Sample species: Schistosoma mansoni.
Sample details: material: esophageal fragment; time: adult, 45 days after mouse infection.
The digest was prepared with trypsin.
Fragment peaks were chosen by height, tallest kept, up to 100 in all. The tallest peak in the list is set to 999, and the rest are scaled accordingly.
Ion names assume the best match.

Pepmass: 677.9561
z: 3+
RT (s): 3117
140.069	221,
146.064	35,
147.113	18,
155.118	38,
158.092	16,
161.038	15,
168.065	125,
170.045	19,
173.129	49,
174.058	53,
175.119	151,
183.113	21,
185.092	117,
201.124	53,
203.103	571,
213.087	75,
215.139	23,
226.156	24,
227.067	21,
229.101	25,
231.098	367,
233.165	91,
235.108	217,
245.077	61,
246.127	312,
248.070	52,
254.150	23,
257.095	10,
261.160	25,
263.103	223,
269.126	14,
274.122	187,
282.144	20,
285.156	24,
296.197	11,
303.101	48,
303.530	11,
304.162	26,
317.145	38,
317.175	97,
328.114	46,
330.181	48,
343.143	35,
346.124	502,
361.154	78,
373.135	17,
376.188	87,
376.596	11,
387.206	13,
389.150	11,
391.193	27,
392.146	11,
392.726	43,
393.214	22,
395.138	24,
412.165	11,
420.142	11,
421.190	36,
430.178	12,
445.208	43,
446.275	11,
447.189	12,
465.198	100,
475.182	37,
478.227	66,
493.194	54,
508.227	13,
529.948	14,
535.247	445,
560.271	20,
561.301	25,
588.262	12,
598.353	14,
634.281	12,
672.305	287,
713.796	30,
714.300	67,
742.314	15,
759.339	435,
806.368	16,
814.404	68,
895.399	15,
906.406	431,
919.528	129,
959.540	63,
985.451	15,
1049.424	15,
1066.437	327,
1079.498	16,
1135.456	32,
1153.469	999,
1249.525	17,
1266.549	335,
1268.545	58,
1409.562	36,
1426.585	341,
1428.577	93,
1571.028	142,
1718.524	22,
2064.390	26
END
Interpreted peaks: [(175.119, "y1 +R"), (304.162, "y2 +E"), (391.193, "y3 +S"), (478.227, "y4 +S"), (535.247, "y5 +G"), (672.305, "y6 +H"), (759.339, "y7 +S"), (906.406, "y8 +F"), (1066.437, "y9 +C[Carbamidomethyl]"), (1153.469, "y10 +S"), (1266.549, "y11 +L"), (1426.585, "y12 +C[Carbamidomethyl]"), (713.796, "y12^2+"), (231.098, "b2 +TE"), (346.124, "b3 +D"), (493.194, "b4 +F"), (158.092, "y1-NH3"), (742.314, "y7-NH3"), (1135.456, "y10-H2O"), (1249.525, "y11-NH3"), (1409.562, "y12-NH3"), (213.087, "b2-H2O"), (328.114, "b3-H2O"), (475.182, "b4-H2O"), (588.262, "b5-H2O"), (203.103, "a2"), (465.198, "a4"), (173.129, "LS-CO internal"), (183.113, "LS-H2O internal"), (201.124, "LS internal"), (227.067, "ED-H2O internal"), (233.165, "FI-CO internal"), (235.108, "FS internal"), (245.077, "ED internal"), (246.127, "IC[Carbamidomethyl]-CO internal"), (248.070, "SC[Carbamidomethyl] internal"), (261.160, "FI internal"), (263.103, "DF internal"), (274.122, "IC[Carbamidomethyl] internal"), (343.143, "C[Carbamidomethyl]LS-H2O internal"), (361.154, "C[Carbamidomethyl]LS internal"), (376.188, "DFI internal"), (387.206, "IC[Carbamidomethyl]L internal"), (392.146, "EDF internal"), (395.138, "SC[Carbamidomethyl]F internal"), (421.190, "FIC[Carbamidomethyl] internal")]
Peptide call: TEDFIC[Carbamidomethyl]LSC[Carbamidomethyl]FSHGSSER, confident
Error: +0.1 ppm
Bonds covered: 15 of 16
Order not fixed by the main ion series: T1-E2